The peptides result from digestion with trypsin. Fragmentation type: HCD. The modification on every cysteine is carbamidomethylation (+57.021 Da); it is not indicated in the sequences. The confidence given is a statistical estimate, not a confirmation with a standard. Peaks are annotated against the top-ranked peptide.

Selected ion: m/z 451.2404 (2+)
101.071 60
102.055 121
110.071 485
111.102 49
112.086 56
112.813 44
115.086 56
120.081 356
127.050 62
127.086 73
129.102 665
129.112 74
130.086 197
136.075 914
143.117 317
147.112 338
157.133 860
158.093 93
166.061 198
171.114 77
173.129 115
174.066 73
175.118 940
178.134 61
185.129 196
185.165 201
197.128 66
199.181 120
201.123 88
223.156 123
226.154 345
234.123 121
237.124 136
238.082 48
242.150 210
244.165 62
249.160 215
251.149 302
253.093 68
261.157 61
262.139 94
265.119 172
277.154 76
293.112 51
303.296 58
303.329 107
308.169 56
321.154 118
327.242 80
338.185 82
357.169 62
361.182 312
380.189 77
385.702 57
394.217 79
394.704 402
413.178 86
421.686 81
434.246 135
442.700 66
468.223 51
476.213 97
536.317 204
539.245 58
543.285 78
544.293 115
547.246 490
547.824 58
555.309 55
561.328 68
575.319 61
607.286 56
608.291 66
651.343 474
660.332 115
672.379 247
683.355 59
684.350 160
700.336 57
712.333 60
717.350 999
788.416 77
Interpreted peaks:
175.118  y1 +R
361.182  y3 +GE
476.213  y4 +D
547.246  y5 +A
660.332  y6 +I
717.350  y7 +G
185.129  b2 +AL
242.150  b3 +G
158.093  y1-NH3
265.119  y5-H2O^2
157.133  a2
102.055  imm(E)
112.086  imm(R-NH3)
129.112  imm(R)
Candidate sequences:
  ALGIADGER (high)
Modifications: none | Mass error: -0.3 ppm | Matched intensity: 32% | Cleavages seen: 6 of 8